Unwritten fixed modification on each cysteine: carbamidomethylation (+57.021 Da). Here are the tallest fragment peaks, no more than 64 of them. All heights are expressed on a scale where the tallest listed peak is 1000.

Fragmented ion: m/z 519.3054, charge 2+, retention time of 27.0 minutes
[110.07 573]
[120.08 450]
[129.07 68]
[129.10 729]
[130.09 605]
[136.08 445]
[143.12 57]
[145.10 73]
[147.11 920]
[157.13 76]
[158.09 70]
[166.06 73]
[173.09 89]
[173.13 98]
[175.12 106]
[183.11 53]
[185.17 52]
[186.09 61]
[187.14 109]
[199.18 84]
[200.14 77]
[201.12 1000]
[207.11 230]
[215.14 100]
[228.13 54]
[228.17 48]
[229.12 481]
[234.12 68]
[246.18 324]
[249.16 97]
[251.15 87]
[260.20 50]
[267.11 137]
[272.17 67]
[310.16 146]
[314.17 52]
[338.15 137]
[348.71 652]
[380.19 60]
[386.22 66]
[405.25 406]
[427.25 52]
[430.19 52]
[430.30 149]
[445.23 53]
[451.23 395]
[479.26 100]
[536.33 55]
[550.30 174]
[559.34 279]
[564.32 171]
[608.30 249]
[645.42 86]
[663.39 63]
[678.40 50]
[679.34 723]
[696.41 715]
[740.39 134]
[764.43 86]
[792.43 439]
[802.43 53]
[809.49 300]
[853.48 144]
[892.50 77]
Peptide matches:
1. DLIHEAIVK: 99%
Elemental formula: C47H80N12O14
Mass error: +4.4 ppm
Matched intensity: 71%
Bonds covered: 7 of 8
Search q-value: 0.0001
Fragment ions: [(147.11, "y1"), (246.18, "y2"), (430.30, "y4"), (559.34, "y5"), (696.41, "y6"), (348.71, "y6++"), (809.49, "y7"), (405.25, "y7++"), (229.12, "b2"), (479.26, "b4"), (608.30, "b5"), (679.34, "b6"), (792.43, "b7"), (129.10, "y1-H2O"), (130.09, "y1-NH3"), (228.17, "y2-H2O"), (678.40, "y6-H2O"), (201.12, "a2"), (764.43, "a7"), (251.15, "internal IH"), (267.11, "internal HE"), (314.17, "internal EAI"), (338.15, "internal HEA"), (380.19, "internal IHE"), (451.23, "internal IHEA"), (110.07, "H immonium")]

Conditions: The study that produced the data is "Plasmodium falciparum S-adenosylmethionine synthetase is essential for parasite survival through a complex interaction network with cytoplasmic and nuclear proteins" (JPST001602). The study characterises S-adenosylmethionine synthetase (PfSAMS) of Plasmodium falciparum with a conditional knockdown and proximity-dependent biotin identification (BioID). Parasite lines expressing PfSAMS fused to GFP-BirA were biotin-labelled, and biotinylated proteins from schizonts or gametocytes were enriched on streptavidin and compared with controls to define the PfSAMS interaction network. Sample details: organism: Plasmodium falciparum; strain: NF54; extract: streptavidin pull-down of biotinylated proteins; method: nanoLC-MS/MS Orbitrap Exploris 480 DDA positive mode. Proteins were digested with trypsin. Acquired with HCD fragmentation.